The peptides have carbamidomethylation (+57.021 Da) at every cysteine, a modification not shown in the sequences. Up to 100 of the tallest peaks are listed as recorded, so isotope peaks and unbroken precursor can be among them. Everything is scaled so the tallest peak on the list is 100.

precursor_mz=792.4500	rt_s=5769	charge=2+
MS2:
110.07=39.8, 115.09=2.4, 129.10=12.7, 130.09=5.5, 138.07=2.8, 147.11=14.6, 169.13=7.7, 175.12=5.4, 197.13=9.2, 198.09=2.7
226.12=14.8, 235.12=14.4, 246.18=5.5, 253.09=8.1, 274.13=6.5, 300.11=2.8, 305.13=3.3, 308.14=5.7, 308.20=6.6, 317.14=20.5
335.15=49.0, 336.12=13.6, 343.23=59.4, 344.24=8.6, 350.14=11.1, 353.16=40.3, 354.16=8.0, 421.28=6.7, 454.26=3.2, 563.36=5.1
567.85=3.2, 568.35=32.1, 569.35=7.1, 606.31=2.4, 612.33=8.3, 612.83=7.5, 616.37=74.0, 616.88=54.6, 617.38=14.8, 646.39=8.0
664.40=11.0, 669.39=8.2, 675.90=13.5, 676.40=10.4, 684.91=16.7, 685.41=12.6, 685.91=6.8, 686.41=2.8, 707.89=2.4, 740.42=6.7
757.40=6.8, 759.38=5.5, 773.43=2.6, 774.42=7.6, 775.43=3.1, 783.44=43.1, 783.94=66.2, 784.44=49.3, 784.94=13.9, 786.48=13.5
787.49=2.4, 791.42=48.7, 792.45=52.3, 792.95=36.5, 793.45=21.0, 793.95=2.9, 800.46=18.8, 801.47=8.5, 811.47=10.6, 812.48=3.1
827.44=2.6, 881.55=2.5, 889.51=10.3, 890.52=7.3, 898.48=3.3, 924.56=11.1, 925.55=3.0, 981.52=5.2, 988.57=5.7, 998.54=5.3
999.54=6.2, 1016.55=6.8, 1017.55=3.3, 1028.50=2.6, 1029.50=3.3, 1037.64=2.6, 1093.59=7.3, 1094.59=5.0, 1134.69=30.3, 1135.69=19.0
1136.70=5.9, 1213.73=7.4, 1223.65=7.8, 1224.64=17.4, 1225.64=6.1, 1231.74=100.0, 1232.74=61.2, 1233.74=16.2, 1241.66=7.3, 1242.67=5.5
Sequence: QSHPPIIAATPQPVK (secure)
Mods: none | Elemental formula: C72H118N20O20 | Mass error: +1.5 ppm | Intensity explained: 81% | Bonds covered: 12 of 14 | Protein: Bromodomain-containing protein 4 (BRD4, O60885) | Position in protein: 269-283 | Organism: Homo sapiens | Measured neutral mass: 1582.885 Da | Order not fixed by the main ion series: Q1-S2, P11-Q12
Explained peaks: 110.07: imm. H | 129.10: y1-H2O | 130.09: y1-NH3 | 147.11: y1 | 169.13: internal-PV-CO | 197.13: internal-PV | 198.09: b2-H2O | 226.12: internal-PQ | 235.12: internal-HP | 246.18: y2 | 308.20: internal-PPI | 335.15: b3-H2O | 343.23: y3 | 344.24: y3 isotope | 353.16: b3 | 354.16: b3 isotope | 421.28: internal-PPII | 454.26: y4-NH3 | 563.36: internal-PPIIAA | 567.85: y11++ | 568.35: y5 | 569.35: y5 isotope | 612.33: b12-H2O++ | 612.83: b12-H2O++ isotope | 616.37: y12++ | 616.88: y12++ isotope | 617.38: y12++ 2nd isotope | 669.39: y6 | 675.90: y13-H2O++ | 676.40: y13-H2O++ isotope | 684.91: y13++ | 685.41: y13++ isotope | 685.91: y13++ 2nd isotope | 686.41: y13++ 3rd isotope | 740.42: y7 | 773.43: b7 | 783.44: precursor-H2O++ | 783.94: precursor-NH3++ | 784.44: precursor-NH3++ isotope | 784.94: precursor-NH3++ 2nd isotope | 792.45: precursor++ | 792.95: precursor++ isotope | 793.45: precursor++ 2nd isotope | 811.47: y8 | 827.44: b8-NH3 | 898.48: b9-NH3 | 924.56: y9 | 998.54: b10-H2O | 999.54: b10-H2O isotope | 1016.55: b10 | 1017.55: b10 isotope | 1037.64: y10 | 1134.69: y11 | 1135.69: y11 isotope | 1213.73: y12-H2O | 1223.65: b12-H2O | 1224.64: b12-NH3 | 1225.64: b12-NH3 isotope | 1231.74: y12 | 1232.74: y12 isotope | 1233.74: y12 2nd isotope | 1241.66: b12

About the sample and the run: The sample material stems from Homo sapiens. The sample: material: peripheral blood mononuclear cell nuclear extract; treatment: none (nuclear proteome); extract: nuclear extract, FASP digest; method: label-free, SAX fractionation; fraction: SAX pH 11. Tandem mass spectra were obtained by HCD.